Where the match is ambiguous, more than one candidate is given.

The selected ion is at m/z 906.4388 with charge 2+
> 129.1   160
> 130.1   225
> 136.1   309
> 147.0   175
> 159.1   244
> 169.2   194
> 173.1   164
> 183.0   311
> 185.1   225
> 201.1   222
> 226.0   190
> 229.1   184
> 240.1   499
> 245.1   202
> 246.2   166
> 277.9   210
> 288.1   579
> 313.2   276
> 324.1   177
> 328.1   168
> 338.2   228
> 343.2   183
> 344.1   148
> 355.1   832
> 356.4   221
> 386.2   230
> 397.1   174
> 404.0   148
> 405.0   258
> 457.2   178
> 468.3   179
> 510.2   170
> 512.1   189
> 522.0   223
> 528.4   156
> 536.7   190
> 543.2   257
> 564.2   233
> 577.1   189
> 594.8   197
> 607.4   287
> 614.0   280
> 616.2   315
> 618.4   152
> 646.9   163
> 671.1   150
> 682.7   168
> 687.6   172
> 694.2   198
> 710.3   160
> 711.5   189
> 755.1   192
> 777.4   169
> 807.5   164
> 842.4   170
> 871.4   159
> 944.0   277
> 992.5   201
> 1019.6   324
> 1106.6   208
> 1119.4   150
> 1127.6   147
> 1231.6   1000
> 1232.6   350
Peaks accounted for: 147.0 is y1, 777.4 is y7, 1019.6 is y9, 510.2 is y9++, 1231.6 is y11, 616.2 is y11++, 694.2 is b5, 129.1 is y1-H2O, 130.1 is y1-NH3, 240.1 is b2-H2O, 564.2 is b4-NH3, 397.1 is a3, 1232.6 is y11 isotope
Match: EQS[Phospho]RLVELEGAMKNK (prob. 90%)
Modified residues: phosphorylation on S3
Theoretical neutral mass: 1810.8648 Da
Precursor mass error: -1.0 ppm
Share of listed intensity explained: 26%
Cleavages seen: 5 of 14
Stretches of unproven order: E1-R4, E7-L8, E9-N14

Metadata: The biological material was derived from Mus musculus. The sample: material: endothelial cells. Instrument: Orbitrap Fusion Lumos. Fragments were measured at unit resolution, so match them within 0.5 m/z.